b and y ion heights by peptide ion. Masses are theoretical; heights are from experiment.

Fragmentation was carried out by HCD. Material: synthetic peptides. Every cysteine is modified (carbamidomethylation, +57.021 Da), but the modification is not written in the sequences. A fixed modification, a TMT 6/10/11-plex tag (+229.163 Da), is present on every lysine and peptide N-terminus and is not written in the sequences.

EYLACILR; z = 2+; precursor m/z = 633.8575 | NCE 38
175.12 [100] y1
288.20 [9] y2
359.21 [44] b1
401.29 [6] y3
522.28 [33] b2
561.32 [7] y4
632.35 [19] y5
635.36 [42] b3
706.40 [67] b4
745.44 [14] y6
866.43 [81] b5
908.50 [43] y7
979.51 [21] b6
1092.60 [13] b7

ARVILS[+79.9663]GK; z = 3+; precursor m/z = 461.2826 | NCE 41
229.16 [100] b2^2+
278.69 [20] b3^2+
301.21 [13] b1
335.23 [25] b4^2+
376.28 [29] y1
391.78 [11] b5^2+
433.30 [52] y2
457.31 [8] b2
556.38 [18] b3
669.46 [8] b4
782.54 [4] b5

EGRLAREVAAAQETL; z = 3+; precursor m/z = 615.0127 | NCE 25
233.15 [100] y2
805.94 [100] b13^2+